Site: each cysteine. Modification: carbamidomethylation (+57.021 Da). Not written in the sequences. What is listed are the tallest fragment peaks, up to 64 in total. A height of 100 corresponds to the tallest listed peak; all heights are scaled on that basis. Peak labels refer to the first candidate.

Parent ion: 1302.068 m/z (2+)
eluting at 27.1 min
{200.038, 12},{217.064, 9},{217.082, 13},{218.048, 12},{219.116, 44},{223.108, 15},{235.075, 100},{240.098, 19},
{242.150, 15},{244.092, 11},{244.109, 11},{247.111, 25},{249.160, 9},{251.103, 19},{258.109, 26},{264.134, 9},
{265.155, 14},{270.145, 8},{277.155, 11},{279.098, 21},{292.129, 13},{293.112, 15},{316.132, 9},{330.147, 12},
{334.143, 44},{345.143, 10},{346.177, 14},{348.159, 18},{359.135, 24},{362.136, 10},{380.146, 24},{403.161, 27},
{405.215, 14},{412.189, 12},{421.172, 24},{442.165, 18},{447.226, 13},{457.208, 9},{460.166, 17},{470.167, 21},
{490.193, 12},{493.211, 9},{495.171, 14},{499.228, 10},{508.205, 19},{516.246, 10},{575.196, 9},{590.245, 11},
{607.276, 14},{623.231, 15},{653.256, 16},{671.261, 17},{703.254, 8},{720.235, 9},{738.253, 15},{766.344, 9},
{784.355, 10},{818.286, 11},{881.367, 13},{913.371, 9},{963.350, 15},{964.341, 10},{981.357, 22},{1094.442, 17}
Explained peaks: 265.155 y2 +VF, 412.189 y3 +M(+15.99), 499.228 y4 +S, 279.098 b2 +YD, 380.146 b3 +T, 495.171 b4 +D, 623.231 b5 +Q, 738.253 b6 +D, 981.357 b8 +GW, 1094.442 b9 +I, 362.136 b3-H2O, 963.350 b8-H2O, 964.341 b8-NH3, 251.103 a2, 316.132 int SM(+15.99)V-H2O, 330.147 int LSM(+15.99)-H2O, 334.143 int SM(+15.99)V, 345.143 int TDQ, 348.159 int LSM(+15.99), 359.135 int DGW, 403.161 int YEQ-H2O, 405.215 int QYL, 421.172 int YEQ, 447.226 int LSM(+15.99)V, 460.166 int DTDQ, 508.205 int SYEQ
Sequence: YDTDQDGWIQVSYEQYLSM(+15.99)VF
Posterior probability: 99%
Modified residues: oxidation on M19
Theoretical neutral mass: 2602.1210 Da
Explained intensity: 43%
Bond coverage: 10 of 20
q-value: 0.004
Source protein: Programmed cell death protein 6 (PDCD6, O75340)
Protein positions: 168-188
Species: Homo sapiens
Peptide ends: one end was not made by the enzyme

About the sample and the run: The protease here was trypsin. Measured on Q Exactive (HCD).